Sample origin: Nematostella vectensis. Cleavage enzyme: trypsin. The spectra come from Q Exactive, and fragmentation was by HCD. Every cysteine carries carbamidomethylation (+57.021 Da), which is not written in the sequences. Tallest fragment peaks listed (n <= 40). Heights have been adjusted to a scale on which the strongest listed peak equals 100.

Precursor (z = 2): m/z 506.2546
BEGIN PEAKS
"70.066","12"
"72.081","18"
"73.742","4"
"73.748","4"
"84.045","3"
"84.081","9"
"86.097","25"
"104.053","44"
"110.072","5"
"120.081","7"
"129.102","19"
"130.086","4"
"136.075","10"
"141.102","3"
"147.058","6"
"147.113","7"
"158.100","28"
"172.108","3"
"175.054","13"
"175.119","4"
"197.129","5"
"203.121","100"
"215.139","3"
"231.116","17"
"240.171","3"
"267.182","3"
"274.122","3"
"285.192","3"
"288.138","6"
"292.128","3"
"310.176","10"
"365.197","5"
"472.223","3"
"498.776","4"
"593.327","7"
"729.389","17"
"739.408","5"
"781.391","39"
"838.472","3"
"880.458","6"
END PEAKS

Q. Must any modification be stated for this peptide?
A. No, there is none to report.

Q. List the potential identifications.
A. {"MVGMSPVYK": "99%"}

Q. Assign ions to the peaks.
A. 70.066: imm(P), 72.081: imm(V), 84.081: imm(K-NH3), 104.053: imm(M), 129.102: y1-H2O, 130.086: y1-NH3, 136.075: imm(Y), 147.113: y1, 197.129: int. PV, 203.121: a2, 231.116: b2, 288.138: b3, 310.176: y2, 593.327: y5, 781.391: y7, 880.458: y8

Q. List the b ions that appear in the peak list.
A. b2 and b3.